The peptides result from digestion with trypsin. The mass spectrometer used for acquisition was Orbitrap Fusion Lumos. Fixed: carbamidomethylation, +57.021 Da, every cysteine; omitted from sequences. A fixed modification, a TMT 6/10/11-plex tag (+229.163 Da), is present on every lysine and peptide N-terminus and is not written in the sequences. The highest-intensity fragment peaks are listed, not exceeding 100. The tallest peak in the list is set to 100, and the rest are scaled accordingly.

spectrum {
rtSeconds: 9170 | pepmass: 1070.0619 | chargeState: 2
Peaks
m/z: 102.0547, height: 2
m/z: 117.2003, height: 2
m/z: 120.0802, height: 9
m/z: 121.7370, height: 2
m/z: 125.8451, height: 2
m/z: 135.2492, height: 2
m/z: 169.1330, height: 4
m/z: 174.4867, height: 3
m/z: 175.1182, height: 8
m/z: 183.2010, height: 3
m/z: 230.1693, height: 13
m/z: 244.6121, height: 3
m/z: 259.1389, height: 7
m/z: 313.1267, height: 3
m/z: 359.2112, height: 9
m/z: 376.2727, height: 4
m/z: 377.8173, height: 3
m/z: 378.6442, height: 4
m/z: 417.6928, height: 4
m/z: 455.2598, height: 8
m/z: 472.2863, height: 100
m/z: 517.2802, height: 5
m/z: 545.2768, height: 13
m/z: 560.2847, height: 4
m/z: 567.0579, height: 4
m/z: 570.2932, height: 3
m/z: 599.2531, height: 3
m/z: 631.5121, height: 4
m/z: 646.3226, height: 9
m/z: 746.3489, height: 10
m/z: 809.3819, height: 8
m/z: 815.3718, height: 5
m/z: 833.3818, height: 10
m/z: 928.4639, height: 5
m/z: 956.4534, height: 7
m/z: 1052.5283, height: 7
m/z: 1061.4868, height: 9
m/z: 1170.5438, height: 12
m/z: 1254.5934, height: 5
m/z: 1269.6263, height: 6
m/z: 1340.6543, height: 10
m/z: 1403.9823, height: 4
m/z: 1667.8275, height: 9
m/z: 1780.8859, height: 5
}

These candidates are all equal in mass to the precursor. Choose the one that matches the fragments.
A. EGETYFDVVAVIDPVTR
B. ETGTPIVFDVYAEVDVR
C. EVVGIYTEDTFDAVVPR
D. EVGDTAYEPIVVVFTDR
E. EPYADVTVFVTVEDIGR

A, namely EGETYFDVVAVIDPVTR.

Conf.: 0.99
Peaks accounted for: 102.0547: immonium E; 120.0802: immonium F; 175.1182: y1; 230.1693: whole tag; 259.1389: y2-NH3; 359.2112: b1; 455.2598: y4-NH3; 472.2863: y4; 517.2802: a3; 545.2768: b3; 570.2932: y5-NH3; 646.3226: b4; 809.3819: b5; 928.4639: a6; 956.4534: b6; 1170.5438: b8; 1269.6263: b9; 1340.6543: b10; 1667.8275: b13; 1780.8859: y16